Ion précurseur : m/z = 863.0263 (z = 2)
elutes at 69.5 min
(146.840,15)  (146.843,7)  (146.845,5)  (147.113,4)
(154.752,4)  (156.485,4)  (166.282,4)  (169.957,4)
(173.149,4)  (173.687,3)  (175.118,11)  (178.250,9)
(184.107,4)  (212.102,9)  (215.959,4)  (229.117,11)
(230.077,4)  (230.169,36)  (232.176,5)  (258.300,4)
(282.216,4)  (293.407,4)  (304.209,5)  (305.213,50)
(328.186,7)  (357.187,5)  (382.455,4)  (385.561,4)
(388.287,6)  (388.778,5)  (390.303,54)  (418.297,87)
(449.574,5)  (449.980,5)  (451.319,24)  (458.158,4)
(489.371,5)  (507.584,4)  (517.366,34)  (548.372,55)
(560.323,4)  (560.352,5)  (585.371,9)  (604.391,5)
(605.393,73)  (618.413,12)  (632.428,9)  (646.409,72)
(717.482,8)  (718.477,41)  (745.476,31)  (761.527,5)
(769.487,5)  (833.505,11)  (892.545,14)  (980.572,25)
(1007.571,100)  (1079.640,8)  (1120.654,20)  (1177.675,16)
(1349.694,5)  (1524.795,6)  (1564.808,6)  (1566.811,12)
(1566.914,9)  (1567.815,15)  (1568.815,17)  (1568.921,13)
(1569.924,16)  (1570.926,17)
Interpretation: [+304.2071]-IVEVFDIGPK[+304.2071]
Probability: 99%
Runners-up: nothing close
Calculated mass: 1724.0370 Da
Error: +0.6 ppm
Intensity explained: 68%
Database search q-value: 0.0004
Protein: Collagen alpha-1(XII) chain (COL12A1, Q99715)
Organism: Homo sapiens
Residues the ladder does not order: none
Peak annotations: 229.12 is internal-VE, 305.21 is whole tag, 328.19 is internal-VEV, 390.30 is a1, 418.30 is b1, 451.32 is y1, 489.37 is a2, 517.37 is b2, 548.37 is y2, 605.39 is y3, 618.41 is a3, 646.41 is b3, 717.48 is a4, 718.48 is y4, 745.48 is b4, 833.51 is y5, 892.55 is b5, 980.57 is y6, 1007.57 is b6, 1079.64 is y7, 1120.65 is b7, 1177.68 is b8

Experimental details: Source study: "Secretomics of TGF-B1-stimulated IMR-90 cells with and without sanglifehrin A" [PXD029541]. The sample was taken from Homo sapiens. Conditioned medium (secretome) of IMR-90 fibroblasts; trypsin digestion, TMT labelling, pooling and fractionation; LC-MS/MS on an Orbitrap Fusion Lumos. Experimental condition: strain: IMR-90; material: lung fibroblast culture supernatant (secretome); method: TMT multiplexed, Orbitrap Fusion Lumos; extract: tryptic peptides. Enzymatic digestion was performed using trypsin.